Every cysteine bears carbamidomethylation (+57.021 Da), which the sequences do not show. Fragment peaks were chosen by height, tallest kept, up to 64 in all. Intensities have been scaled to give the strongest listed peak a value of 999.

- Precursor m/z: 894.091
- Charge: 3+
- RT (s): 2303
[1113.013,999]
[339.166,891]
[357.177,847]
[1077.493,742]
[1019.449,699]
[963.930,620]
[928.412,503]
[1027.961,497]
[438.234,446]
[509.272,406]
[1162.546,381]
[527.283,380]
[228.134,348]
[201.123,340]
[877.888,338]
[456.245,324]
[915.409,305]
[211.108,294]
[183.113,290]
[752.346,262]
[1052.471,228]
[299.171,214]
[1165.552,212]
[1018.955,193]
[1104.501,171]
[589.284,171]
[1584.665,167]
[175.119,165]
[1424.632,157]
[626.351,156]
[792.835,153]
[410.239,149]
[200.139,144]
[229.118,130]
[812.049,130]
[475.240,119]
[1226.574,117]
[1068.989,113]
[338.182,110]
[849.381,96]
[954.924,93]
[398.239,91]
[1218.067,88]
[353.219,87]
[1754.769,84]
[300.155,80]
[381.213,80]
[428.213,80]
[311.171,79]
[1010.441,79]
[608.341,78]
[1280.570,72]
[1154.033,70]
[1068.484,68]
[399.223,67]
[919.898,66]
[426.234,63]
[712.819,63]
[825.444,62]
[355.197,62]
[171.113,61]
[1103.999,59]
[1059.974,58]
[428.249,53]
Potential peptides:
* EVQVAVQATGLCGSDLHYYNHYR 0.99
PTMs: only the fixed ones | Calculated monoisotopic mass: 2679.2500 Da | Share of listed intensity explained: 91% | Cleavages seen: 20 of 22 | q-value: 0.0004 | Order not fixed by the main ion series: E1-V2, G13-S14
What each peak is:
171.113	int. VA
175.119	y1
200.139	int. VQ-28
201.123	a2
211.108	b2-18
228.134	int. VQ
229.118	b2
299.171	int. QVA
338.182	y2
339.166	b3-18
357.177	b3
398.239	int. VQVA
428.249	a4
438.234	b4-18
456.245	b4
475.240	y3
509.272	b5-18
527.283	b5
589.284	y4
608.341	b6-18
626.351	b6
712.819	y11^2+
752.346	y5
792.835	y12^2+
825.444	b8
849.381	y13^2+
877.888	y14^2+
915.409	y6
919.898	y15-17^2+
928.412	y15^2+
954.924	y16-18^2+
963.930	y16^2+
1018.955	y17-18^2+
1019.449	y17-17^2+
1027.961	y17^2+
1052.471	y7
1068.484	y18-18^2+
1068.989	y18-17^2+
1077.493	y18^2+
1103.999	y19-18^2+
1104.501	y19-17^2+
1113.013	y19^2+
1154.033	y20-17^2+
1162.546	y20^2+
1165.552	y8
1218.067	y21-17^2+
1226.574	y21^2+
1280.570	y9
1424.632	y11
1584.665	y12
1754.769	y14

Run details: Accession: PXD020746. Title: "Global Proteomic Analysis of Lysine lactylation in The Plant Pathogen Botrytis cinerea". enzyme=trypsin. Tandem mass spectra were obtained on Q Exactive HF by means of HCD fragmentation.